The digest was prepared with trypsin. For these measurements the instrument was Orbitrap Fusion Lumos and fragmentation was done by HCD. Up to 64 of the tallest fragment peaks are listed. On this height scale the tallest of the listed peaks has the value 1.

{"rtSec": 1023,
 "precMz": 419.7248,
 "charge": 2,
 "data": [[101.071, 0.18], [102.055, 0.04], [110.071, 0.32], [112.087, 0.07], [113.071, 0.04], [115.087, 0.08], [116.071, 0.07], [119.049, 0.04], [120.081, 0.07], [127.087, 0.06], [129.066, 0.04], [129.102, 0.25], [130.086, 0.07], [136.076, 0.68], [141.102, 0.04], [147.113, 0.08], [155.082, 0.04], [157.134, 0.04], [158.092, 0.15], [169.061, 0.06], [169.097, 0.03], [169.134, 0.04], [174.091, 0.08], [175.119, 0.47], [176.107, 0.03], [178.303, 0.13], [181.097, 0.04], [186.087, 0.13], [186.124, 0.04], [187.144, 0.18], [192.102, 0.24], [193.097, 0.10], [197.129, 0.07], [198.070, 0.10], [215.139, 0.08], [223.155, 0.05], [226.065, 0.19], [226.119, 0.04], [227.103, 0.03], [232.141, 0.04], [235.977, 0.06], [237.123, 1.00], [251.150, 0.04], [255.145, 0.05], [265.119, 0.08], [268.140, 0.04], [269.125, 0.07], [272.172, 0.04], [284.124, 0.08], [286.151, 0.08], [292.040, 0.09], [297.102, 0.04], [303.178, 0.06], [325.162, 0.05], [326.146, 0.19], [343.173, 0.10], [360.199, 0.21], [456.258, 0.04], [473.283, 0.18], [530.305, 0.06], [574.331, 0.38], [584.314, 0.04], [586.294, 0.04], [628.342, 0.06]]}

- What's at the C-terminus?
  R = arginine.

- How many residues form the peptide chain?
  It has 7 residues.

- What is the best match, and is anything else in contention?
  TYTLGQR [confident]

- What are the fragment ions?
  101.071 = Q immonium, 112.087 = R-NH3 immonium, 136.076 = Y immonium, 158.092 = y(1)-NH3, 175.119 = y(1), 186.087 = GQ internal, 187.144 = TL-CO internal, 197.129 = TL-H2O internal, 215.139 = TL internal, 237.123 = a(2), 265.119 = b(2), 286.151 = y(2)-NH3, 303.178 = y(2), 343.173 = y(3)-NH3, 360.199 = y(3), 456.258 = y(4)-NH3, 473.283 = y(4), 574.331 = y(5)

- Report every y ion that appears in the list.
  y1, y2, y3, y4 and y5.

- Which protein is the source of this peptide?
  Chitin-binding type-4 domain-containing protein (O3P69_002488, A0AAW0UNA1), residues 88 to 94.

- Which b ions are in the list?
  b2.